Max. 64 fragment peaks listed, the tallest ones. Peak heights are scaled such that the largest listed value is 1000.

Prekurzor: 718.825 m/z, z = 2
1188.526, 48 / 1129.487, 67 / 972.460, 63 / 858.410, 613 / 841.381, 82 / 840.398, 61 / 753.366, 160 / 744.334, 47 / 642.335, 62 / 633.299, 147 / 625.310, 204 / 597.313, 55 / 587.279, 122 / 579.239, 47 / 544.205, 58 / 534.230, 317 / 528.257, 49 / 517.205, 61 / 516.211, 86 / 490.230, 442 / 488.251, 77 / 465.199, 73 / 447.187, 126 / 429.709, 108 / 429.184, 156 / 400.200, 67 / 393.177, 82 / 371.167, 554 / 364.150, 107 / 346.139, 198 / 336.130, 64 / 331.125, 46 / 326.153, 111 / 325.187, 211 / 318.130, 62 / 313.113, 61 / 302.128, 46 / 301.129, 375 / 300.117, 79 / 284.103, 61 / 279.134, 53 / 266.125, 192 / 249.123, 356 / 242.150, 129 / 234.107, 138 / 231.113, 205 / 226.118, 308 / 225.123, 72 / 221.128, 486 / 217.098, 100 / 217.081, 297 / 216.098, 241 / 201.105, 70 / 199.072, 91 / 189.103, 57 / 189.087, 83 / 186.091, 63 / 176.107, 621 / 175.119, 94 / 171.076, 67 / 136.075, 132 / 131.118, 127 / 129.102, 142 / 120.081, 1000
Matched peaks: {"immonium F": 120.081, "y7": 858.410, "y3": 371.167, "a2": 221.128, "internal YH": 301.129, "b2": 249.123, "y4": 534.230, "internal PQ": 226.118, "y2-NH3": 217.081, "y2-H2O": 216.098, "internal PQV": 325.187, "b2-H2O": 231.113, "internal PQVYH": 625.310, "b3-H2O": 346.139, "internal HQ": 266.125, "internal PQVYHQ": 753.366, "internal YHQ": 429.184, "y5": 633.299, "y2": 234.107, "immonium Y": 136.075, "b4-H2O": 447.187, "y7++": 429.709, "b3": 364.150, "y7-NH3": 841.381, "internal TDT-H2O": 300.117, "internal PQVY": 488.251, "b4": 465.199, "internal VYH": 400.200, "y8": 972.460, "internal TDT": 318.130, "y7-H2O": 840.398, "y4-NH3": 517.205, "internal DTN-H2O": 313.113, "internal QVYH": 528.257, "y10": 1188.526, "b5": 579.239, "y6-NH3": 744.334, "internal DTN": 331.125}
Peptide: FTDTNPQVYHQS (0.99)
Molecular formula: C63H89N17O22; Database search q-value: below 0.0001; From protein: Low-density lipoprotein receptor-related protein 2 (Lrp2, A2ARV4); Residues: 629-640; Species: Mus musculus; Measured neutral mass: 1435.635 Da

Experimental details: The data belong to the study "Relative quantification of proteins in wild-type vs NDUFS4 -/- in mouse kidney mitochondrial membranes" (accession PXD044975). Sample species: Mus musculus. Experimental condition: material: kidney mitochondrial membranes; genotype: wild type; health: healthy; time: age 4-5 weeks. Proteolysis was carried out with trypsin. Acquired on Q Exactive HF with HCD.